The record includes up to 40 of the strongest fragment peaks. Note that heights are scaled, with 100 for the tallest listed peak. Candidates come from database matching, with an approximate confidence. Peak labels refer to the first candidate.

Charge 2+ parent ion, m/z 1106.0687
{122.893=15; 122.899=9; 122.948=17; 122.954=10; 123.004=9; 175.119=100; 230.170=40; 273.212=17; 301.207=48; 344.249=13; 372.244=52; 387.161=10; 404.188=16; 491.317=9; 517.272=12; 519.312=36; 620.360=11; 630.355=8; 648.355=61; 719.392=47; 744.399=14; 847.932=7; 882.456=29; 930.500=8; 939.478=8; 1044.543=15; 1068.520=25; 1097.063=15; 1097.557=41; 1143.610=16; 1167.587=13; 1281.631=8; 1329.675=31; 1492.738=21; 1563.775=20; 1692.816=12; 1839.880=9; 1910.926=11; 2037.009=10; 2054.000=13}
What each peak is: 175.12 y_1, 404.19 y_3, 517.27 y_4, 630.36 y_5, 744.40 y_6, 930.50 y_8, 1044.54 y_9, 1143.61 y_10, 1329.68 y_12, 1492.74 y_13, 1563.78 y_14, 1692.82 y_15, 1839.88 y_16, 1910.93 y_17, 301.21 b_1, 372.24 b_2, 519.31 b_3, 648.36 b_4, 719.39 b_5, 882.46 b_6, 939.48 b_7, 1068.52 b_8, 1167.59 b_9, 1281.63 b_10, 2037.01 b_17, 387.16 y_3-NH3, 273.21 a_1, 344.25 a_2, 491.32 a_3, 620.36 a_4, 1097.06 prec-H2O²⁺, 1097.56 prec-NH3²⁺, 230.17 whole tag
Peptide matches:
1. [+229.1629]-AAFEAYGEVNSVNLINDR	near certain, 99%
Molecular formula: C94[13C]4H152N25[15N]O32; Precursor mass error: +2.6 ppm; Bonds covered: 15 of 17; From protein: RNA-binding protein (DQK91_13565, A0A6P1ZFQ6); Observed mass: 2210.123 Da

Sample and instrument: The sample was taken from Oceanidesulfovibrio marinus. The sample: run type: fraction series; strain: CS1; material: cells. Digestion enzyme: trypsin. Mass spectrometer Q Exactive Plus, fragmentation HCD.